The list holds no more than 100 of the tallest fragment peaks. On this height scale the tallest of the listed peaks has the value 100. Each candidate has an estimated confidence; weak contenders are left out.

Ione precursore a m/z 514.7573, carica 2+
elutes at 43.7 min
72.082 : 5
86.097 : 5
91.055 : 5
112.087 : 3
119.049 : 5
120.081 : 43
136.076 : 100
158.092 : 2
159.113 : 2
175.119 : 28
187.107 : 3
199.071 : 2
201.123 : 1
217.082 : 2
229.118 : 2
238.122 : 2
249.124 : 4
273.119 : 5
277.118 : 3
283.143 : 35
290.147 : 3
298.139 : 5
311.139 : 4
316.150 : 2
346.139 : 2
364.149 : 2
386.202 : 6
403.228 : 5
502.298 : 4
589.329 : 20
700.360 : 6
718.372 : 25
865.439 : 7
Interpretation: YFESVLDR (99%)
PTMs: none | Chemical formula: C47H69N11O15 | Theoretical neutral mass: 1027.4975 Da | Error: +2.5 ppm | Share of listed intensity explained: 97% | Cleavages seen: 7 of 7 | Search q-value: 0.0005 | Protein match: Dermatopontin (DPT, Q07507) | Species: Homo sapiens | Precursor neutral mass: 1027.500 Da | Residues the ladder does not order: none
Assignments: 175.12 = y1+, 290.15 = y2+, 403.23 = y3+, 502.30 = y4+, 589.33 = y5+, 718.37 = y6+, 865.44 = y7+, 311.14 = b2+, 158.09 = y1-NH3+, 273.12 = y2-NH3+, 386.20 = y3-NH3+, 700.36 = y6-H2O+, 283.14 = a2+, 159.11 = internal-SV-CO, 187.11 = internal-SV, 199.07 = internal-ES-H2O, 201.12 = internal-LD-CO, 217.08 = internal-ES, 229.12 = internal-LD, 249.12 = internal-FE-CO, 277.12 = internal-FE, 298.14 = internal-ESV-H2O, 316.15 = internal-ESV, 346.14 = internal-FES-H2O, 364.15 = internal-FES, 72.08 = immonium V, 86.10 = immonium L/I, 112.09 = immonium R-NH3, 120.08 = immonium F, 136.08 = immonium Y

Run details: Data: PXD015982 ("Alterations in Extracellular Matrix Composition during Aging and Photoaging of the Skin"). Sample organism: Homo sapiens. The study examines how intrinsic aging and photoaging change the proteomic composition of the human dermal extracellular matrix. Skin from six donors in two groups (likely young and aged) was sampled at the hip, the inner arm (sun-protected) and the forearm (sun-exposed). Each sample was split into sequential cellular, soluble ECM and insoluble ECM fractions, which were analysed separately. Proteolytic enzyme: trypsin. Spectra from LTQ Orbitrap Velos.